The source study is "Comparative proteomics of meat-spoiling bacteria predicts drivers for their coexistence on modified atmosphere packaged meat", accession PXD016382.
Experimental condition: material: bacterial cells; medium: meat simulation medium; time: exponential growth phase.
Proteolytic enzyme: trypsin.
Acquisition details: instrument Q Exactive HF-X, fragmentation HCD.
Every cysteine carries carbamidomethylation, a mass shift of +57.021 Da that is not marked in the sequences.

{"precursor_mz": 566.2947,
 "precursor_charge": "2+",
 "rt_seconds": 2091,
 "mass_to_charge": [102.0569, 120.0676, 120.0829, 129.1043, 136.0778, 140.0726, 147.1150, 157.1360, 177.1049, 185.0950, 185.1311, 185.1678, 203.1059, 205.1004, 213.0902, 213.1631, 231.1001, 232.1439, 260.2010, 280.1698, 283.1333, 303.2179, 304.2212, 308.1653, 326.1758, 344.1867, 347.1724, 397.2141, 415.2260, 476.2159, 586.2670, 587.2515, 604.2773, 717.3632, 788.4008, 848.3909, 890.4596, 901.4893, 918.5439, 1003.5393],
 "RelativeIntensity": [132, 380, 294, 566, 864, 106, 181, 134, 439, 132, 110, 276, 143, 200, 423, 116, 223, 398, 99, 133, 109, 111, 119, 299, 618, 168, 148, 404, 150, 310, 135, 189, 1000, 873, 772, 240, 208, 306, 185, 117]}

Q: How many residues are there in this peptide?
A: Residue count: 10.

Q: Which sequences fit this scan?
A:
#1 ETLAIQEDGR	99%

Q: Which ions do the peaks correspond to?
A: a1 102.0569, internal LA-CO 157.1360, internal LA 185.1311, a2 203.1059, b2-H2O 213.0902, b2 231.1001, y2 232.1439, b3-H2O 326.1758, b3 344.1867, y3 347.1724, b4-H2O 397.2141, b4 415.2260, y4 476.2159, y5-H2O 586.2670, y5-NH3 587.2515, y5 604.2773, y6 717.3632, y7 788.4008, y8 901.4893

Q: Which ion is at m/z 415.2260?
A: m/z 415.2260 corresponds to b4, i.e. the first 4 residues (ETLA), charge 1+.

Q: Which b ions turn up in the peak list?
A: b2, b3 and b4.

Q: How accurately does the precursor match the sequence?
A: Computed m/z 566.2857, giving +16.0 ppm error.

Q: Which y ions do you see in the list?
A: y2, y3, y4, y5, y6, y7 and y8.